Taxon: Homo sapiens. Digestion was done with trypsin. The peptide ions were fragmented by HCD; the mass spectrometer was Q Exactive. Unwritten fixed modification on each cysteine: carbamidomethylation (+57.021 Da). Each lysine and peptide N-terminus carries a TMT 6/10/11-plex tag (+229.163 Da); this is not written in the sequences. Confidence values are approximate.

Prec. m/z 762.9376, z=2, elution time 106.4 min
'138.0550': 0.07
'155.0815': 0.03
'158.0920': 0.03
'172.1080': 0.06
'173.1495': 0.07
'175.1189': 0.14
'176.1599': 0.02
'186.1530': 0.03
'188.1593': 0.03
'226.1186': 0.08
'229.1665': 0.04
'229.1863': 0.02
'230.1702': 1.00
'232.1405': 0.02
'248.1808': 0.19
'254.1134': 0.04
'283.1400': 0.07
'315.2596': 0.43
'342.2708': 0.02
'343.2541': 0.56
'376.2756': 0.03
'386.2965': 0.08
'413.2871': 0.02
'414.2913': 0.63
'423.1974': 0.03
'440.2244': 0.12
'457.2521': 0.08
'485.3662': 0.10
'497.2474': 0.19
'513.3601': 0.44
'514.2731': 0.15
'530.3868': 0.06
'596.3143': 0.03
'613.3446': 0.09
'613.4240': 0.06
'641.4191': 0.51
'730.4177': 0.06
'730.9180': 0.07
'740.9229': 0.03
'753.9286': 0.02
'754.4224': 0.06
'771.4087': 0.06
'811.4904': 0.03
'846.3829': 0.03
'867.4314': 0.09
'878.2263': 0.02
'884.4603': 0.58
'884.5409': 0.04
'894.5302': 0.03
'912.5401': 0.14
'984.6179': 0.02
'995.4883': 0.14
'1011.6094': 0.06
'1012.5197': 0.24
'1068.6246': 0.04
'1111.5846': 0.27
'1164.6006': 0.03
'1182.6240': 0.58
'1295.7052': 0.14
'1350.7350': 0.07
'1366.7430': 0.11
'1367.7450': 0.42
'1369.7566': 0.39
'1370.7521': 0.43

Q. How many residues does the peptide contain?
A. 13 residues.

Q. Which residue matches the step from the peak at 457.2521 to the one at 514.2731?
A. The difference is 57.0210, which corresponds to glycine (G), residue mass 57.0215.

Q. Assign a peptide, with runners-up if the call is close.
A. IAVQP(+15.99)GTVGPQGR, 0.90

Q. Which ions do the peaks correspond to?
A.
155.0815	internal-GP
158.0920	y1-NH3
175.1189	y1
226.1186	internal-PQ
230.1702	intact tag
232.1405	y2
283.1400	internal-GPQ
315.2596	a1
343.2541	b1
386.2965	a2
414.2913	b2
440.2244	y4-NH3
457.2521	y4
485.3662	a3
497.2474	y5-NH3
513.3601	b3
514.2731	y5
596.3143	y6-NH3
613.3446	y6
613.4240	a4
641.4191	b4
753.9286	precursor-H2O++
754.4224	precursor-NH3++
771.4087	y8
811.4904	b6
867.4314	y9-NH3
884.4603	y9
884.5409	a7
894.5302	b7-H2O
912.5401	b7
995.4883	y10-NH3
1011.6094	b8
1012.5197	y10
1068.6246	b9
1111.5846	y11
1182.6240	y12

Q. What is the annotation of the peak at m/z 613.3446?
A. m/z 613.3446 is due to y6, that is, the last 6 residues (VGPQGR), charge 1+.

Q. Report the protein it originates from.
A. Collagen alpha-2(IV) chain (COL4A2, P08572), residues 1397 to 1409.